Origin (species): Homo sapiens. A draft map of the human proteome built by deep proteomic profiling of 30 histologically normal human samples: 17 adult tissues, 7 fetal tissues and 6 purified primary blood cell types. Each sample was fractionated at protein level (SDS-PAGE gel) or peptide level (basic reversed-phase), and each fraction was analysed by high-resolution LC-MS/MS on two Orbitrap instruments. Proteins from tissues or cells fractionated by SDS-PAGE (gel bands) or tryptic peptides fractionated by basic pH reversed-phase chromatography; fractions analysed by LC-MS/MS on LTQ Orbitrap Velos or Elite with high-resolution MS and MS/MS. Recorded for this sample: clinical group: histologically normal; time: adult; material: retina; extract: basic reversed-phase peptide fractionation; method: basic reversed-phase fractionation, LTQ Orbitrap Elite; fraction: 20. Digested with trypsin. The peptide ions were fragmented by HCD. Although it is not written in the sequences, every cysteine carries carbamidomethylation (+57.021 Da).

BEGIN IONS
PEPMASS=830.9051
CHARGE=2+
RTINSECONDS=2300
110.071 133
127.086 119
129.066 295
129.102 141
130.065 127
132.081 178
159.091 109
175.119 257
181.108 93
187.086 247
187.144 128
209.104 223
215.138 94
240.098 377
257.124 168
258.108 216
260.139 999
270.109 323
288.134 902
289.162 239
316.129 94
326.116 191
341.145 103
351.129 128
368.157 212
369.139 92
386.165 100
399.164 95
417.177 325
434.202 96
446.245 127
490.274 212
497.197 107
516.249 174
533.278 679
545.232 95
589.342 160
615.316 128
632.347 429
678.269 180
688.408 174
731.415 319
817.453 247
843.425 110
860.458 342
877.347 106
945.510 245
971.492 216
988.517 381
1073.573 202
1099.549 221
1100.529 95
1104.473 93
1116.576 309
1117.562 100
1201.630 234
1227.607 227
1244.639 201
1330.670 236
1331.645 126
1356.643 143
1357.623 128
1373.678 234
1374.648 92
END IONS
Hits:
* TWEQQQEVVSR(+0.98)NR (prob. 0.95)
* TWEQQQEVVSRN(+0.98)R (prob. 0.05)
Modified residues: citrullination on R11
Chemical formula: C69H109N23O25
Monoisotopic mass: 1659.7965 Da
Intensity explained: 61%
Cleavages seen: 11 of 12
Neutral mass: 1659.796 Da
Fragment annotation (first sequence):
175.119 → y1
289.162 → y2
446.245 → y3
533.278 → y4
632.347 → y5
731.415 → y6
860.458 → y7
988.517 → y8
1116.576 → y9
1244.639 → y10
1373.678 → y11
288.134 → b2
417.177 → b3
545.232 → b4
516.249 → y4-NH3
615.316 → y5-NH3
843.425 → y7-NH3
971.492 → y8-NH3
1099.549 → y9-NH3
1227.607 → y10-NH3
1356.643 → y11-NH3
399.164 → b3-H2O
260.139 → a2
240.098 → internal EQ-H2O
257.124 → internal QQ
258.108 → internal EQ
316.129 → internal WE
368.157 → internal EQQ-H2O
386.165 → internal EQQ
159.091 → imm(W)